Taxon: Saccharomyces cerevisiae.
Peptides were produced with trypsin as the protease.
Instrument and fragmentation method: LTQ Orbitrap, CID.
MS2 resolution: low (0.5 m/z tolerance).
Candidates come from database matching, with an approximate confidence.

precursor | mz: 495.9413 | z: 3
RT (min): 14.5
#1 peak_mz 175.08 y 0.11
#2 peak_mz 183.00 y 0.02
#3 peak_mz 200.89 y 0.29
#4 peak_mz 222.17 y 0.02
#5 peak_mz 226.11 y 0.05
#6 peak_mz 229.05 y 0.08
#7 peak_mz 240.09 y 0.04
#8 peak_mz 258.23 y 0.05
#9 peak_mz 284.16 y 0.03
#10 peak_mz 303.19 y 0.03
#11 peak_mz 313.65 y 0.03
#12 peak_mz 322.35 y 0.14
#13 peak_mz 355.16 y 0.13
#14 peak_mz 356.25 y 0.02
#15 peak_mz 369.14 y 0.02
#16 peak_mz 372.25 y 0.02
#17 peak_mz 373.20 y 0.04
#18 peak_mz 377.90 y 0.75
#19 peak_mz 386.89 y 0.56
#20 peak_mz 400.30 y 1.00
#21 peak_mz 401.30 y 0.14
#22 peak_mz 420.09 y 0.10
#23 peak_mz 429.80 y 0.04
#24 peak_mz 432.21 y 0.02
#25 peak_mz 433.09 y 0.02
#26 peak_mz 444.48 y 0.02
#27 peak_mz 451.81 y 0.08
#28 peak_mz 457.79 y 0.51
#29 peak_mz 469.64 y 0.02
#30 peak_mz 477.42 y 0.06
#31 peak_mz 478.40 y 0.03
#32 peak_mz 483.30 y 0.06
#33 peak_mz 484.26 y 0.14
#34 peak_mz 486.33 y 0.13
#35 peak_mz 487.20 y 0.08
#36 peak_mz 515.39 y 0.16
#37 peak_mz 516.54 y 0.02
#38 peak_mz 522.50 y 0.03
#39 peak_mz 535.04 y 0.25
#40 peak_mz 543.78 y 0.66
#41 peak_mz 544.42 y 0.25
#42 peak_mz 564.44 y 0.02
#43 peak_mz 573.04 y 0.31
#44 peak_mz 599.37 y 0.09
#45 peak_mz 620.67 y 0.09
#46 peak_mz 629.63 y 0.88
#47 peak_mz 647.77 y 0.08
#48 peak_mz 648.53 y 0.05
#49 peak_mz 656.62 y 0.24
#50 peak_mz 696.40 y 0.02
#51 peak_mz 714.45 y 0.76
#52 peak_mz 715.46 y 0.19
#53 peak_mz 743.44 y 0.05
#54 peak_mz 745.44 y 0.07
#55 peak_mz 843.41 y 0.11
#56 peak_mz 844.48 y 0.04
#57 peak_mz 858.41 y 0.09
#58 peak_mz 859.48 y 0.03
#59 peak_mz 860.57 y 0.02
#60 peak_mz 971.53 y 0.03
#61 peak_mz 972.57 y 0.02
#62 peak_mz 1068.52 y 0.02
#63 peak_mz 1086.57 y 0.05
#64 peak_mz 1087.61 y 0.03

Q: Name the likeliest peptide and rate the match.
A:
#1 DLLTRDEKDPKR	0.99

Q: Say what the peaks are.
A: [(175.08, "y1"), (200.89, "y3 2+"), (229.05, "b2"), (303.19, "y2"), (322.35, "y5 2+"), (377.90, "y6-H2O 2+"), (386.89, "y6 2+"), (400.30, "y3"), (401.30, "y3 13C"), (420.09, "y10 3+"), (457.79, "y11 3+"), (477.42, "b8-H2O 2+"), (486.33, "b8 2+"), (515.39, "y4"), (516.54, "y4 13C"), (522.50, "y8 2+"), (535.04, "b9-H2O 2+"), (543.78, "b9 2+"), (573.04, "y9 2+"), (599.37, "b5"), (629.63, "y10 2+"), (656.62, "b11 2+"), (696.40, "b6-H2O"), (714.45, "b6"), (715.46, "b6 13C"), (843.41, "b7"), (844.48, "b7 13C"), (971.53, "b8"), (972.57, "b8 13C"), (1086.57, "b9"), (1087.61, "b9 13C")]

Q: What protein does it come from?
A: Small ribosomal subunit protein uS4A (RPS9A, O13516), residues 58 to 69 (not unique: other genes encoding it, 1).